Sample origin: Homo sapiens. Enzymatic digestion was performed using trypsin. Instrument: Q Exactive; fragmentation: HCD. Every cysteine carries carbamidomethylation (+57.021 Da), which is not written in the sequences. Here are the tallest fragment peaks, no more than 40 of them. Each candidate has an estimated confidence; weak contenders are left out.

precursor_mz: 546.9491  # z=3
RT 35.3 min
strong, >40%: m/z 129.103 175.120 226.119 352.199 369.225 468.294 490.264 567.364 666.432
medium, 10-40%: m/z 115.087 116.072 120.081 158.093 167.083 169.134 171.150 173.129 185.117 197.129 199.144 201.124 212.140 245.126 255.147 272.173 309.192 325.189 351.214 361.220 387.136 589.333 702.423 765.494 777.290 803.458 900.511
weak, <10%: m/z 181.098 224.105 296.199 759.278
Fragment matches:
imm(F) 120.081
y1-17 158.093
internal PV-28 169.134
internal VV-28 171.150
y1 175.120
y3^2 185.117
internal PV 197.129
internal VV 199.144
y2-17 255.147
y2 272.173
internal PVV 296.199
y3-18 351.214
y3-17 352.199
y3 369.225
internal PCE 387.136
y4 468.294
y5 567.364
y6 666.432
b7-18 759.278
y7 765.494
b7 777.290
Peptide matches:
  DGPCEFAPVVVVPPR: 0.99
PTMs: only the fixed ones
Calculated monoisotopic mass: 1637.8236 Da
Share of listed intensity explained: 65%
Species: Homo sapiens